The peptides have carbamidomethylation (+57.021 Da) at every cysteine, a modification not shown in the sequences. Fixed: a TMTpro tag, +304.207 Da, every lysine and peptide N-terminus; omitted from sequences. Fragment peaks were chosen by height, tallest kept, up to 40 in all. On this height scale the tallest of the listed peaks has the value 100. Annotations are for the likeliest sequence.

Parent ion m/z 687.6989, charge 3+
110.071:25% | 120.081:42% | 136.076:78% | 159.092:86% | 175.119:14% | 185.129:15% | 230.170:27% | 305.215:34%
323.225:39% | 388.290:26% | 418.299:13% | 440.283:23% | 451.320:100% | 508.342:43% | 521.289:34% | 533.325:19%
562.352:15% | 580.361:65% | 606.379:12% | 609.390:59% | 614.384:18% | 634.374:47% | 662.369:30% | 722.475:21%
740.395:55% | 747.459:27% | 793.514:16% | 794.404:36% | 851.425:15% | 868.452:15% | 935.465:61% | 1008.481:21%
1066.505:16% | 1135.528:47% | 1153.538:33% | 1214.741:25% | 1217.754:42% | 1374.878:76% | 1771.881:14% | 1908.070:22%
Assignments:
| m/z | ion |
|---|---|
| 451.320 | y(1) |
| 508.342 | y(2) |
| 609.390 | y(3) |
| 722.475 | y(4) |
| 533.325 | b(2) |
| 662.369 | b(3) |
| 935.465 | b(6) |
| 1066.505 | b(7) |
| 1153.538 | b(8) |
| 1135.528 | b(8)-18 |
| 634.374 | a(3) |
| 159.092 | W immonium |
| 305.215 | tag ion |
Possible peptides:
1. EVETGDMSWLTGK - 99%
Calculated mass: 2060.0745 Da
Mass error: +0.2 ppm
Intensity explained: 42%
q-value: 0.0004
Order taken from the database: E1-V2, T4-D6

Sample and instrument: Organism(s): Rattus norvegicus. The digest was prepared with trypsin. Data acquired on Q Exactive HF.